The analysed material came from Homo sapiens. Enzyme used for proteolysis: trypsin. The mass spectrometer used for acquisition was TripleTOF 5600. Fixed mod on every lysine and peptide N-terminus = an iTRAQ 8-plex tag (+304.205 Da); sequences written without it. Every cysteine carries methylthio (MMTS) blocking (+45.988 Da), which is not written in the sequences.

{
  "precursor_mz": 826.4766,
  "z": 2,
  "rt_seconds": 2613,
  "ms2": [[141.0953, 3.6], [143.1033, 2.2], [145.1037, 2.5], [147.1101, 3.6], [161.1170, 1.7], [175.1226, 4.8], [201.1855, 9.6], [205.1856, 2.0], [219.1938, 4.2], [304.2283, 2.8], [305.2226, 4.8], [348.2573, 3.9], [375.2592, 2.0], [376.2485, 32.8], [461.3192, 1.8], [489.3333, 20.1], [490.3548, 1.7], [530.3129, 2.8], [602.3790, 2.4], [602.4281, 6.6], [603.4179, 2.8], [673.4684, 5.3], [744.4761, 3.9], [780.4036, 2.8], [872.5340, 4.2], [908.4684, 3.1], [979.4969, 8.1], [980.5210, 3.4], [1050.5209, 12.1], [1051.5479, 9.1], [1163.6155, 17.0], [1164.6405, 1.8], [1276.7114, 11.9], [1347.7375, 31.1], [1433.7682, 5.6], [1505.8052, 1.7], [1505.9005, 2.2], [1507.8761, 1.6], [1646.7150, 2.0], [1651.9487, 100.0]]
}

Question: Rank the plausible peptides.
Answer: ALIAAQYSGAQVR
Estimated probability: 99%

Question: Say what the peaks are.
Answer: parent (1651.9487) | b1 (376.2485) | b2 (489.3333) | y11 (1163.6155) | y10 (1050.5209) | y12 (1276.7114) | y9 (979.4969) | b3 (602.4281) | b4 (673.4684) | b6 (872.5340) | a1 (348.2573) | y8 (908.4684) | y5 (530.3129) | y7 (780.4036)

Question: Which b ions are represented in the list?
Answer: b1, b2, b3, b4 and b6.

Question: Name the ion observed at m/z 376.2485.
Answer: m/z 376.2485: b1, the first residue (A), charge 1+.